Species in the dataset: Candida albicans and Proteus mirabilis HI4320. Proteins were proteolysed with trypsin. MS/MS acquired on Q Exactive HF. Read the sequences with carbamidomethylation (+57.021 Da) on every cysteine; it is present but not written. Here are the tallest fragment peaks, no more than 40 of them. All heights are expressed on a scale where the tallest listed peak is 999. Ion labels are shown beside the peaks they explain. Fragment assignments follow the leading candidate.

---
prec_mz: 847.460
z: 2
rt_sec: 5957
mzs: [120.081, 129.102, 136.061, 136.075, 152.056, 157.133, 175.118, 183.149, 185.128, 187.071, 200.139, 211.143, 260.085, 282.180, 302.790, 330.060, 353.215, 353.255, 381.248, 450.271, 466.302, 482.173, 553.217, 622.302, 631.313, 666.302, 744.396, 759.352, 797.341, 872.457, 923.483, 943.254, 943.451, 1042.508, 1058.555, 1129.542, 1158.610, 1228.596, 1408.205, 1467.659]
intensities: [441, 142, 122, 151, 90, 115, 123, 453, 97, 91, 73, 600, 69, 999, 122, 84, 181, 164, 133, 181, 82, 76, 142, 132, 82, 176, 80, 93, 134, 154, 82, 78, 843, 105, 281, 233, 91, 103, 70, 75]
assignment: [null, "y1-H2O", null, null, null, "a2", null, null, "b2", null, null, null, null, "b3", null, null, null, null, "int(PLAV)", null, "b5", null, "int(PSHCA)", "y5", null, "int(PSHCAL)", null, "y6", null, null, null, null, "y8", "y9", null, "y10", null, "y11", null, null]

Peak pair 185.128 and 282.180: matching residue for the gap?
The two peaks differ by 97.052; this matches proline (P), residue mass 97.053.

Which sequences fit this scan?
ALPLAVSVPSHCALMK - 0.99

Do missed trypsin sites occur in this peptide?
No missed cleavages.

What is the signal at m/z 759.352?
The peak at m/z 759.352 comes from y6, that is, the last 6 residues (HCALMK), charge 1+.

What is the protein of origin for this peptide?
Malonyl CoA-acyl carrier protein transacylase (fabD, B4ETC8, Proteus mirabilis), residues 191 to 206.